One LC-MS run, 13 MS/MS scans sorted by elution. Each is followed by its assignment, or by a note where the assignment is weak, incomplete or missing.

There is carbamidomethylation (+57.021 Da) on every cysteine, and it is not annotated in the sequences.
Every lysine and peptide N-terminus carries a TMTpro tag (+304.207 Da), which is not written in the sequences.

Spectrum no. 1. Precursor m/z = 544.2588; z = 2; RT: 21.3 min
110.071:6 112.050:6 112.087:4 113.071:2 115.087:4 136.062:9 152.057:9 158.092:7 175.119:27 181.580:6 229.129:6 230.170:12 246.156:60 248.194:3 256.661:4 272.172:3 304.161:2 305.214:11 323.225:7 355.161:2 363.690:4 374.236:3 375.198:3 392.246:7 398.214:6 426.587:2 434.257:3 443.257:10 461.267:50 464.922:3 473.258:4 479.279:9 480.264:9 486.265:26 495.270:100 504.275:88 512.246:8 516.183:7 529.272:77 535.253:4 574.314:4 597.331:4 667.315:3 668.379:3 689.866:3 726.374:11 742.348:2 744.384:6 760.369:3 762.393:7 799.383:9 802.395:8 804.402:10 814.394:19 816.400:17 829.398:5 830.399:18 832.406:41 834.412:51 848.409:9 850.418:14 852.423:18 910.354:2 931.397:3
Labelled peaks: y(1) at 175.119 | y(2) at 246.156 | y(3) at 375.198 | y(5) at 529.272 | b(1) at 392.246 | y(1)-NH3 at 158.092 | y(2)-NH3 at 229.129 | y(5)-NH3 at 512.246 | b(2)-H3PO4 at 461.267 | b(5)-H3PO4 at 744.384 | prec-H3PO4^2 at 495.270 | prec-H2O^2 at 535.253 | int GPEA at 355.161 | immonium R-NH3 at 112.087 | whole tag at 305.214
Peptide call: SS(+79.97)GPEAR
Posterior probability: 75%
Competing matches: anything else (confidence 25%)
Precursor neutral mass: 1086.503 Da

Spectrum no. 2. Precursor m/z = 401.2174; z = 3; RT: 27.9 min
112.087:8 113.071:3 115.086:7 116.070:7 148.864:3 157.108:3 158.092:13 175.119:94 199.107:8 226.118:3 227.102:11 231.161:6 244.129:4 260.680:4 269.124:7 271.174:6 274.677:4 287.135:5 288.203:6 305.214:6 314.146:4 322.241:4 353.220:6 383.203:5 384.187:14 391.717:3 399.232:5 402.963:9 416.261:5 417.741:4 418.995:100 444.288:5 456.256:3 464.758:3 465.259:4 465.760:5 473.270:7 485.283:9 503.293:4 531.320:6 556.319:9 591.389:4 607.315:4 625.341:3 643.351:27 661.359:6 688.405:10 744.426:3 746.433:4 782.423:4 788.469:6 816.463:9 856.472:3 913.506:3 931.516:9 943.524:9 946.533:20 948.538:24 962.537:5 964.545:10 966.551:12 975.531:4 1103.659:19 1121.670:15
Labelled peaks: y(1) at 175.119 | y(2) at 288.203 | y(3) at 416.261 | b(1)^2 at 231.161 | b(2)^2 at 274.677 | y(1)-H2O at 157.108 | y(1)-NH3 at 158.092 | y(2)-NH3 at 271.174 | y(3)-NH3 at 399.232 | y(4)-H3PO4 at 485.283 | y(5)-H3PO4 at 556.319 | y(6)-H3PO4 at 643.351 | b(2)-NH3 at 531.320 | b(4)-H3PO4 at 688.405 | b(5)-H3PO4 at 816.463 | a(3) at 591.389 | immonium R-NH3 at 112.087 | whole tag at 305.214
Peptide call: RSAS(+79.97)QLR
Posterior probability: 90%
Share of listed intensity explained: 36%
Precursor neutral mass: 1200.630 Da

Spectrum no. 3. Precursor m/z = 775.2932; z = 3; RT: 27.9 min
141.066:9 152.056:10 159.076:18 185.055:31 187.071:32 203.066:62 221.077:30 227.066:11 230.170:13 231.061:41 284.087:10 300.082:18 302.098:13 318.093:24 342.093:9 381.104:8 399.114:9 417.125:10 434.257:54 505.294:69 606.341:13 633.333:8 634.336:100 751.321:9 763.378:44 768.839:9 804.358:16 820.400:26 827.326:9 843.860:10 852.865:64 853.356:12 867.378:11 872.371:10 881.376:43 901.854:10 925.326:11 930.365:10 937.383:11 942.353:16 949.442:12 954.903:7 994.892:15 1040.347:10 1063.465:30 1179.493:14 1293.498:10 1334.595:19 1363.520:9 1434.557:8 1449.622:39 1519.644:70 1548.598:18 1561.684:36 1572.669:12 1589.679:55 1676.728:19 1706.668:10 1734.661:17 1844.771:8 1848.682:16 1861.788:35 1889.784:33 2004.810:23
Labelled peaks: no assignments
Peptide call: unidentified
Precursor neutral mass: 2322.858 Da

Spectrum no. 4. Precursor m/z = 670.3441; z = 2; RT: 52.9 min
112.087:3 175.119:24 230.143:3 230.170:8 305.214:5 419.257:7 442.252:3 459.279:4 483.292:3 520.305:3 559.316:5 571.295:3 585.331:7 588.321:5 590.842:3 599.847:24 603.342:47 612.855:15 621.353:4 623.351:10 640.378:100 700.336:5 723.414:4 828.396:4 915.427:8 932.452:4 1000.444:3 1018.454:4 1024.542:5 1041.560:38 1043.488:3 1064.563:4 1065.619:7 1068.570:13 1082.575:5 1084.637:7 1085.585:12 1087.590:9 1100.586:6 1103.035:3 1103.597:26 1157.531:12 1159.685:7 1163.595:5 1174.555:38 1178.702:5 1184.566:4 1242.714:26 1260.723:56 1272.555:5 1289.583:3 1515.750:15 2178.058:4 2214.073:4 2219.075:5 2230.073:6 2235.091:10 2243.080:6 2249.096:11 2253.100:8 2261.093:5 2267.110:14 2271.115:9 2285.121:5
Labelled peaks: no assignments
Peptide call: no confident match
Precursor neutral mass: 1338.674 Da

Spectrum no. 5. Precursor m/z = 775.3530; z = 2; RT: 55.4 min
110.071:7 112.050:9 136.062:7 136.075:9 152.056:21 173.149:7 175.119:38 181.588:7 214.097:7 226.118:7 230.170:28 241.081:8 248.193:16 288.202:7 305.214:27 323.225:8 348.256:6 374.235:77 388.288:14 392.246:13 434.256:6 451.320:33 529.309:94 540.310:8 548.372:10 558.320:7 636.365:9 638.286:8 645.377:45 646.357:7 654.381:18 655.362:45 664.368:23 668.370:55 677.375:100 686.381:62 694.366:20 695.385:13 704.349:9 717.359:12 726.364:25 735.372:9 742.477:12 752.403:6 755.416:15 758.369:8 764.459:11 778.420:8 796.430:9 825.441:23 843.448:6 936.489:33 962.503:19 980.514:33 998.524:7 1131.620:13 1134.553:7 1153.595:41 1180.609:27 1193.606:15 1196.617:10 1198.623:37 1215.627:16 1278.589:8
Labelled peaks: no assignments
Peptide call: none found
Precursor neutral mass: 1548.691 Da

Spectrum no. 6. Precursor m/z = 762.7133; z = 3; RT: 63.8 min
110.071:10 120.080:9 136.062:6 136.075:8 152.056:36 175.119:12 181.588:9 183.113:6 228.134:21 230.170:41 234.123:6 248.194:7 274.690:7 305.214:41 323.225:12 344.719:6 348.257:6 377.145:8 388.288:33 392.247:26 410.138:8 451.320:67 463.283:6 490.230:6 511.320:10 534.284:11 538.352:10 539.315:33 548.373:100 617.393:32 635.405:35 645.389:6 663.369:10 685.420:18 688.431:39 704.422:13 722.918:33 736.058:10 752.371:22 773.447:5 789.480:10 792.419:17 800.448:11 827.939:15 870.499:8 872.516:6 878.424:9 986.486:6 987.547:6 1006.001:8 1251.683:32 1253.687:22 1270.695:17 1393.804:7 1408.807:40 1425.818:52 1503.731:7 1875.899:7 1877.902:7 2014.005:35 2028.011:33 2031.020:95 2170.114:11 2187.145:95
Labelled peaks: y(1) at 451.320 | y(2) at 538.352 | y(3) at 685.420 | y(4) at 800.448 | b(2) at 534.284 | y(12)-H3PO4^2 at 827.939 | b(11)-H3PO4 at 1503.731 | b(11)-H3PO4^2 at 752.371 | immonium F at 120.080 | whole tag at 305.214
Peptide call: NDVS(+79.97)RENSTVDFSK
Posterior probability: 50%
Competing matches: NDVSRENS(+79.97)TVDFSK (confidence 20%); NDVSRENST(+79.97)VDFSK (confidence 10%); anything else (confidence 20%)
Precursor neutral mass: 2285.118 Da

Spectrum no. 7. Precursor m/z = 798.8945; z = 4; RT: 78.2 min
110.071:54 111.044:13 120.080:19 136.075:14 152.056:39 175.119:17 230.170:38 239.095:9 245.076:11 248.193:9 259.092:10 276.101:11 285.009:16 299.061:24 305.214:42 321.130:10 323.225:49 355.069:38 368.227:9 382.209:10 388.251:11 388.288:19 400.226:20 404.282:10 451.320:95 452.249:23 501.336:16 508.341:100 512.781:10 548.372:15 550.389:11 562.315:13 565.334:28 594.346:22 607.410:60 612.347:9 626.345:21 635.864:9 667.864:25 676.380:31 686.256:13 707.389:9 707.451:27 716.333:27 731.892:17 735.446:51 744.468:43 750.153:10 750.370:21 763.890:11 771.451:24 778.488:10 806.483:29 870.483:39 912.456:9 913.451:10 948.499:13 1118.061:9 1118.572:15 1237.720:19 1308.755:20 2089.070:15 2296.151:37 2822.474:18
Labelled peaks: no assignments
Peptide call: unknown
Precursor neutral mass: 3191.549 Da

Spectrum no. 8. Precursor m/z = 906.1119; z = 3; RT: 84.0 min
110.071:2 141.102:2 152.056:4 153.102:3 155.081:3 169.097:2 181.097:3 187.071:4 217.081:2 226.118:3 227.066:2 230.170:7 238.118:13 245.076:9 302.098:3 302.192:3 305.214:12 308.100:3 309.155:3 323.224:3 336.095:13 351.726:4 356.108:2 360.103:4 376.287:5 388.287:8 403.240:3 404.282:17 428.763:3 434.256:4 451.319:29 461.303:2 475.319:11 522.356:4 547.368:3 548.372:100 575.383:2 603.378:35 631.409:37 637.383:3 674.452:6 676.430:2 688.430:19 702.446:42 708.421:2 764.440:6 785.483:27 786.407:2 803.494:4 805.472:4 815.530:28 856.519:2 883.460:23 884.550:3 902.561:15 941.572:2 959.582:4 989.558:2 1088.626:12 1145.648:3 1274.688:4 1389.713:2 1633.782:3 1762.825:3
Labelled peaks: y(1) at 451.319 | b(2) at 475.319 | b(3) at 603.378 | b(4) at 702.446 | a(3) at 575.383 | a(4) at 674.452 | whole tag at 305.214
Peptide call: LGQVPPGES(+79.97)VT(+79.97)AM(+15.99)ELEFK
Posterior probability: 40%
Competing matches: ESQREREGPEGAEGNT(+79.97)GPK (confidence 20%); anything else (confidence 40%)
Precursor neutral mass: 2715.314 Da

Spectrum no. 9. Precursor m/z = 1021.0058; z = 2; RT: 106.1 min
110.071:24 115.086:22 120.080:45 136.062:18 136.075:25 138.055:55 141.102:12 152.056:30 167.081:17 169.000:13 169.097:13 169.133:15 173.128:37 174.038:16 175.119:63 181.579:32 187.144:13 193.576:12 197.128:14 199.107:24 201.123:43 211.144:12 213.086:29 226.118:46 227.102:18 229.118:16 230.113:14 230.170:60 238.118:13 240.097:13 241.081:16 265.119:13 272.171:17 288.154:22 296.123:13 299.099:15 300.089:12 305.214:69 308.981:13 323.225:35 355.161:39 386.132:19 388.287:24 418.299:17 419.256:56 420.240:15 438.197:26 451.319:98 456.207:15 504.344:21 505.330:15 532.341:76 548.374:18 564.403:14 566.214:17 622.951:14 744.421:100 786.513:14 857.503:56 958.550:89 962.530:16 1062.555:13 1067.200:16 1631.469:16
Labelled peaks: y(2) at 299.099 | y(3) at 386.132 | b(1) at 419.256 | b(2) at 532.341 | b(4) at 744.421 | b(5) at 857.503 | b(6) at 958.550 | y(2)-H3PO4 at 201.123 | y(3)-H3PO4 at 288.154 | a(2) at 504.344 | int PQE at 355.161 | int TPQE at 456.207 | whole tag at 305.214
Peptide call: NLPDITPQETEISLS(+79.97)
Posterior probability: 85%
Competing matches: anything else (confidence 15%)
Share of listed intensity explained: 35%
Precursor neutral mass: 2039.997 Da

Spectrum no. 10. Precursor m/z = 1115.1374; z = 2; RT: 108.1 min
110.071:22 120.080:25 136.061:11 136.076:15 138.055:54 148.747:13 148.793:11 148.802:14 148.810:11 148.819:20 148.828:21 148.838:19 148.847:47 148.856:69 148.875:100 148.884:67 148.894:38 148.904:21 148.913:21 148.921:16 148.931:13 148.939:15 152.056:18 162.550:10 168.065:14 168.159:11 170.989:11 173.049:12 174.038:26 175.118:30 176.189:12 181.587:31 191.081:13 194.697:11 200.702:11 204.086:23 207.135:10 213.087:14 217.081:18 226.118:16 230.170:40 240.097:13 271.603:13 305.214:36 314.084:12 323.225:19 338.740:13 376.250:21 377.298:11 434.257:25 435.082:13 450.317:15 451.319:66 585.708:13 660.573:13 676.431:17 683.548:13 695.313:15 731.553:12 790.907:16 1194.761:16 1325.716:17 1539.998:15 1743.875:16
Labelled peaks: no assignments
Peptide call: unassigned
Precursor neutral mass: 2228.260 Da

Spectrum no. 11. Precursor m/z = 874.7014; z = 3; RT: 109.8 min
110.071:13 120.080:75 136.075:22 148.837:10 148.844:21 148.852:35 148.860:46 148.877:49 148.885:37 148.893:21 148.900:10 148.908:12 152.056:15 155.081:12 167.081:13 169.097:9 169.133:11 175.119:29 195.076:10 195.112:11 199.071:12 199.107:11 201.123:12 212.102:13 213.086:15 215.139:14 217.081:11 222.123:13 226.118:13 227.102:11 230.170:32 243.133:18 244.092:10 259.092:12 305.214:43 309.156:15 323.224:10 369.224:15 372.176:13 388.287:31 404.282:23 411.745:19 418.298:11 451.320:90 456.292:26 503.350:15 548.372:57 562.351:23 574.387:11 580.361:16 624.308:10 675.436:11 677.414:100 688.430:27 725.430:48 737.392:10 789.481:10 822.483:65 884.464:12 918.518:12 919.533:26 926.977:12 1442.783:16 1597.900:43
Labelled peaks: no assignments
Peptide call: no peptide assigned
Precursor neutral mass: 2621.082 Da

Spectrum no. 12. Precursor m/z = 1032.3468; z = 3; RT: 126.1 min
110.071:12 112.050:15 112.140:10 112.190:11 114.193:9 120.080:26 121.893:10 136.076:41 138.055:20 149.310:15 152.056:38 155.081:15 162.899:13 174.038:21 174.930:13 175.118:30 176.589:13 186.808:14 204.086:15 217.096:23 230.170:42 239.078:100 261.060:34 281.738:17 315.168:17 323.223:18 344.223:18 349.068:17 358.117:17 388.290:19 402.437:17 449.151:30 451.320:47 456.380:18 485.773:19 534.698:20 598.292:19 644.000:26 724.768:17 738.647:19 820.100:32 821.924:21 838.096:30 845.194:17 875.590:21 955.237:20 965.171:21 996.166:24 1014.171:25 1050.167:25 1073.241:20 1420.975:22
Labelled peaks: no assignments
Peptide call: unknown
Precursor neutral mass: 3094.019 Da

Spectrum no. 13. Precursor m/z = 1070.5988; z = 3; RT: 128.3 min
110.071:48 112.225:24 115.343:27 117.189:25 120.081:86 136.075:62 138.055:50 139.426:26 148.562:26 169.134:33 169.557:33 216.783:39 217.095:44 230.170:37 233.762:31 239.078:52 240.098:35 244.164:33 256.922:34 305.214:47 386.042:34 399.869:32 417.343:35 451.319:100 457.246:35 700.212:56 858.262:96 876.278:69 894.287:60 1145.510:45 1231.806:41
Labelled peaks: no assignments
Peptide call: none found
Precursor neutral mass: 3208.775 Da

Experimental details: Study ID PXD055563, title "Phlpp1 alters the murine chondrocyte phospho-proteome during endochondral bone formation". Biological source: Mus musculus. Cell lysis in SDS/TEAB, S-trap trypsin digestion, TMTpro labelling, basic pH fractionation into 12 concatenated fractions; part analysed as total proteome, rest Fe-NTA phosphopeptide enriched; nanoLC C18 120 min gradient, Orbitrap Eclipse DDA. Conditions of this sample: material: chondrocytes; extract: phosphopeptide enriched (Fe-NTA); fraction: 03. The peptides come from proteins digested with trypsin.